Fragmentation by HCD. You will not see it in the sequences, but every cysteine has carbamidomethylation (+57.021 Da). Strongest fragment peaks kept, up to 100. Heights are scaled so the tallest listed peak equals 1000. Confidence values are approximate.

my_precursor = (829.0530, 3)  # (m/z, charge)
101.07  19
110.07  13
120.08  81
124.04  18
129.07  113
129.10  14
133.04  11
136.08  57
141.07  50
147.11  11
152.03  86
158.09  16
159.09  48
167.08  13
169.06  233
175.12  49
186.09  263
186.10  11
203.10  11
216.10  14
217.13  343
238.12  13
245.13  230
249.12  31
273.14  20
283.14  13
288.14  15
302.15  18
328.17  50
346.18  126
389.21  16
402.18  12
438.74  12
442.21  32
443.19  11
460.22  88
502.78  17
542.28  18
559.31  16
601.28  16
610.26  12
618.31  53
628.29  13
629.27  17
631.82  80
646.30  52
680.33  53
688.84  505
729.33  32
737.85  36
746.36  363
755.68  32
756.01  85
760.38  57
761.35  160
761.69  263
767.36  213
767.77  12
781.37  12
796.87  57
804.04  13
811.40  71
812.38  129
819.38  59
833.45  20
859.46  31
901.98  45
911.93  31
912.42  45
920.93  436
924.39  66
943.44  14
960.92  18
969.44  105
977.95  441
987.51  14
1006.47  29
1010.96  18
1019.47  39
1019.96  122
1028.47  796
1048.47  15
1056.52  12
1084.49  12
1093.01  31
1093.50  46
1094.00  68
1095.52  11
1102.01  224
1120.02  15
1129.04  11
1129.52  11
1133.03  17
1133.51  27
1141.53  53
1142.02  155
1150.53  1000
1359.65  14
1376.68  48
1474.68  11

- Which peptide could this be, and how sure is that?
  GQPFTNWYDNGSNQVAFGRGNR
Confidence: 99%

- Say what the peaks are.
  m/z 1150.53: y20++
m/z 1028.47: y18++
m/z 688.84: y13++
m/z 977.95: y17++
m/z 920.93: y16++
m/z 746.36: y14++
m/z 217.13: internal PF-CO
m/z 186.09: b2
m/z 169.06: b2-NH3
m/z 245.13: internal PF
m/z 1102.01: y19++
m/z 767.36: y20+++
m/z 1142.02: y20-NH3++
m/z 346.18: internal PFT
m/z 1019.96: y18-NH3++
m/z 969.44: y17-NH3++
m/z 460.22: internal PFTN
m/z 120.08: immonium F
m/z 631.82: y12++
m/z 1094.00: y19-NH3++ 13C
m/z 819.38: y15-NH3++
m/z 136.08: immonium Y
m/z 760.38: y7-NH3
m/z 1141.53: y20-H2O++
m/z 680.33: y13-NH3++
m/z 646.30: internal PFTNW
m/z 328.17: internal PFT-H2O
m/z 175.12: y1
m/z 1376.68: y13
m/z 159.09: immonium W
m/z 1093.50: y19-NH3++
m/z 912.42: y16-NH3++
m/z 1019.47: y18-H2O++
m/z 737.85: y14-NH3++
m/z 249.12: internal FT
m/z 1093.01: y19-H2O++
m/z 911.93: y16-H2O++
m/z 859.46: y8-NH3
m/z 101.07: immonium Q
m/z 542.28: y5-NH3
m/z 502.78: y9++
m/z 158.09: a2
m/z 389.21: y7++
m/z 559.31: y5
m/z 216.10: internal TN
m/z 987.51: y9-NH3
m/z 1359.65: y13-NH3
m/z 283.14: b3
m/z 438.74: y8++
m/z 402.18: internal TNW
m/z 1474.68: y14-NH3